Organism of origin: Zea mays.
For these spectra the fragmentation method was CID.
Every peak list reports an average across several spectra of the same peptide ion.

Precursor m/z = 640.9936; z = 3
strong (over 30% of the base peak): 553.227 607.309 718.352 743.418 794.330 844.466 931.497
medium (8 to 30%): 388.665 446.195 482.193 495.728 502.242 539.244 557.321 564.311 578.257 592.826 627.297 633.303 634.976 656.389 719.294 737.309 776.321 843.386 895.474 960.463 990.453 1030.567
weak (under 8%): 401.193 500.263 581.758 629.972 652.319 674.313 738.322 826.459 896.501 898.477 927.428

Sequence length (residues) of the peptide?
The peptide is 20 residues long.

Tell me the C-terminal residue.
It is lysine (K).

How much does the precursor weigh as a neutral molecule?
In daltons, 1919.959, from (m/z − 1.00728) × 3.

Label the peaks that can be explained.
557.321 -> y5, 656.389 -> y6, 743.418 -> y7, 844.466 -> y8, 931.497 -> y9, 1030.567 -> y10, 564.311 -> y11^2+, 592.826 -> y12^2+, 607.309 -> y19^3+, 482.193 -> b5, 553.227 -> b6, 737.309 -> b8, 794.330 -> b9, 446.195 -> b10^2+, 990.453 -> b11, 495.728 -> b11^2+, 539.244 -> b12^2+, 826.459 -> y8-H2O, 719.294 -> b8-H2O, 776.321 -> b9-H2O, 388.665 -> b9-H2O^2+, 634.976 -> parent-H2O^3+, 401.193 -> internal SVDV, 738.322 -> b8 13C

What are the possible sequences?
TDHGAAPSGPVSTSVDVVPK, probability 99%